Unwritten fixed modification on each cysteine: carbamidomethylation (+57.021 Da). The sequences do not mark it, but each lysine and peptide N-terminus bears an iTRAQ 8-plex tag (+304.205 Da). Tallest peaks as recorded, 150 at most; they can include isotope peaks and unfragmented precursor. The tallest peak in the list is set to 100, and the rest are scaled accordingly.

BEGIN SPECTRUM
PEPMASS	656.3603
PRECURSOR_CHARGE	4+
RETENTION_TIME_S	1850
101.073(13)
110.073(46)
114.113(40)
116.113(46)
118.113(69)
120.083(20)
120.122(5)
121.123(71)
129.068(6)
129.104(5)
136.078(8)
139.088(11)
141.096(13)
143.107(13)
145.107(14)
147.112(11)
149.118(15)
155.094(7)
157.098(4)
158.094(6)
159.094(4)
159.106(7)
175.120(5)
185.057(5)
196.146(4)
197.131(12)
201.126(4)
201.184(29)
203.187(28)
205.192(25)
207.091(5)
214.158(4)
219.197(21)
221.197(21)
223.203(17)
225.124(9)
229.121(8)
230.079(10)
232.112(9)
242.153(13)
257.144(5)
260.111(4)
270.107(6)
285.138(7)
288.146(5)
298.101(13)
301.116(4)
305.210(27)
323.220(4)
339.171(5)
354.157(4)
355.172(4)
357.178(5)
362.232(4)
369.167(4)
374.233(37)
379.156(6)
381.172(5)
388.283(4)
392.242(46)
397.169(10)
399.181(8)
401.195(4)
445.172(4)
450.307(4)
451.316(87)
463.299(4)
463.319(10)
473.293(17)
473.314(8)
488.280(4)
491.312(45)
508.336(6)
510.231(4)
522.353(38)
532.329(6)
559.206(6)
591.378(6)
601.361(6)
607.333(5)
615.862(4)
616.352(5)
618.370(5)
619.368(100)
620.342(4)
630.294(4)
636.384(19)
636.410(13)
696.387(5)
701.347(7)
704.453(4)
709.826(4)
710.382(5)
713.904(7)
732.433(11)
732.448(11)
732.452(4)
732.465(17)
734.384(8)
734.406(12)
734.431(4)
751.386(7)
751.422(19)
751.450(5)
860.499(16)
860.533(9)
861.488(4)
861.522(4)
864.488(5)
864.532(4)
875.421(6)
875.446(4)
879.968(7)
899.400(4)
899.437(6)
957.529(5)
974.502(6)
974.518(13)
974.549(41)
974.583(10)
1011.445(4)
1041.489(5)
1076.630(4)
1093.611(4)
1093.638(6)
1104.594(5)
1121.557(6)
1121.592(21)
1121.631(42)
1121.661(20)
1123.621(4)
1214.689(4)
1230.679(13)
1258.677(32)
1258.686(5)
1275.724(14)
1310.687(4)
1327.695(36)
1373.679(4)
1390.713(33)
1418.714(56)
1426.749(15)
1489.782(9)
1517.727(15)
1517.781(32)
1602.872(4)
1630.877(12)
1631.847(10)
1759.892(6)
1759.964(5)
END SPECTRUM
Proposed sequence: SVQLQNFHCVLQIDNAK [99%]
PTMs: only the fixed ones
Calculated mass: 2621.4209 Da
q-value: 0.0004
Source protein: Keratin, type I cytoskeletal 20 (KRT20, A0ABI8A8U2)
Protein positions: 138-154
Taxon: Felis catus
Precursor neutral mass: 2621.412 Da
Stretches of unproven order: none
Marked peaks:
imm H 110.07
reporter 114.11
reporter 116.11
reporter 118.11
reporter 120.12
int DN 230.08
tag ion 305.21
int QID 357.18
b1 392.24
y1 451.32
a2 463.32
b2-H2O 473.29
y6-NH3(2+) 488.28
b2 491.31
y2 522.35
int NFHC 559.21
a3 591.38
b3-H2O 601.36
b3 619.37
y3 636.38
b9-NH3(2+) 701.35
b4 732.45
y4-NH3 734.41
y4 751.42
b5 860.50
b12(2+) 879.97
b6-NH3 957.53
b6 974.55
b7-NH3 1104.59
b7 1121.63
a8 1230.68
b8 1258.69
a9 1390.71
b9 1418.71
a10 1489.78
b10 1517.78
a11 1602.87
b11 1630.88
y11-NH3 1631.85

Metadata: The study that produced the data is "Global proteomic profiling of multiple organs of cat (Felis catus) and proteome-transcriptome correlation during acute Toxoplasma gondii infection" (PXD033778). Sample origin: Felis catus. Recorded for this sample: time: 7 days post-infection. The sample was digested using trypsin. The instrument used was TripleTOF 5600.